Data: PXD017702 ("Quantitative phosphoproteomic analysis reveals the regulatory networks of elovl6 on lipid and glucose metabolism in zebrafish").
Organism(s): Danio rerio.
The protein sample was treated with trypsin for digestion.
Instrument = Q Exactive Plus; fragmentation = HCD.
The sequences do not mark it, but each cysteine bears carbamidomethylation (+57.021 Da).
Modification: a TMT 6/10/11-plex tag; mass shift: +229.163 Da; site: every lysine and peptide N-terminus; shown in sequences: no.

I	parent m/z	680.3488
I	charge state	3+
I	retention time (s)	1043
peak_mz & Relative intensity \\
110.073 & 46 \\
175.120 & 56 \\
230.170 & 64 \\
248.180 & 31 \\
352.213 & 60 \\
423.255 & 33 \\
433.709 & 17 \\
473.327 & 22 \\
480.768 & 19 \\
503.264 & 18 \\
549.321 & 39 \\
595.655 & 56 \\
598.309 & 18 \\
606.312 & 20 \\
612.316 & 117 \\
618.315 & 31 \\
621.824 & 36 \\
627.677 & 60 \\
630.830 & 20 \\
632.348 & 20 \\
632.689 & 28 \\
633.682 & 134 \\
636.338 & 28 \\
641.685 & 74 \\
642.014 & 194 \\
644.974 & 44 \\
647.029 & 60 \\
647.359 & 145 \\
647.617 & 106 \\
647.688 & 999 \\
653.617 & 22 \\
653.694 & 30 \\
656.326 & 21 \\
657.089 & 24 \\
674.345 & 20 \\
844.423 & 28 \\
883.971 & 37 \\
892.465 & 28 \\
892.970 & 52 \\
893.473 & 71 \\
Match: QLEEDKNRPS[+79.9663]ER
Conf.: low, 60%
Observed mass: 2038.025 Da
Peak labels:
- 175.120: y1
- 598.309: y7²⁺
- 844.423: b5
- 549.321: y7-H3PO4²⁺
- 883.971: b11-H3PO4²⁺
- 647.688: p-H3PO4³⁺
- 674.345: p-H2O³⁺
- 230.170: cleaved tag